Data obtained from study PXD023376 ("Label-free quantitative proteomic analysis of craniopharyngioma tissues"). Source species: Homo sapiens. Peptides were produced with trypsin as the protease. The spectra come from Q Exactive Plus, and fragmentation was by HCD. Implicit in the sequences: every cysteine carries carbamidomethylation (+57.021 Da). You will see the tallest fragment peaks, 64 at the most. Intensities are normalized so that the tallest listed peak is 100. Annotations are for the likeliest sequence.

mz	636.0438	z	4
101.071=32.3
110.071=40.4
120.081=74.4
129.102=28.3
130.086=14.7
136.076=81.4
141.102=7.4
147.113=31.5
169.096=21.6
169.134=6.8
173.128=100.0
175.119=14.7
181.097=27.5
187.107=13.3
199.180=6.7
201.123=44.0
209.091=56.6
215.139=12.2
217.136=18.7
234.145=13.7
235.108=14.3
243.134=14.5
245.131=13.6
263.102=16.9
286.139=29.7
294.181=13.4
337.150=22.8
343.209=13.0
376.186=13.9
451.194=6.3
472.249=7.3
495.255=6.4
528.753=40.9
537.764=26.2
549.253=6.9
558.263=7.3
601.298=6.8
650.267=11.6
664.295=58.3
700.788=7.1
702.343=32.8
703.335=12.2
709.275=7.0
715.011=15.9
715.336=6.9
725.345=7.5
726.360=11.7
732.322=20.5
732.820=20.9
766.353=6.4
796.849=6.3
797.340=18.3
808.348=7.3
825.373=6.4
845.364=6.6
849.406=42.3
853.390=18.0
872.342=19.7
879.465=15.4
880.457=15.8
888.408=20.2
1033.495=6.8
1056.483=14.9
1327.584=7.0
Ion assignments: 101.07 imm Q, 110.07 imm H, 120.08 imm F, 136.08 imm Y, 175.12 y1, 209.09 b2-H2O, 343.21 y3, 472.25 y4, 549.25 y9-H2O²⁺, 558.26 y9²⁺, 601.30 y5, 664.30 y11²⁺, 702.34 y6, 715.01 y18³⁺, 849.41 y7, 1033.50 b10-H2O, 1327.58 y11
Best candidate: EPGDQRPLGTYPDEHFTEEAPR
ID confidence: 90%
PTMs: none; Precursor error: -4.2 ppm; Intensity explained: 38%; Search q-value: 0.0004; Organism: Homo sapiens; Neutral mass: 2540.146 Da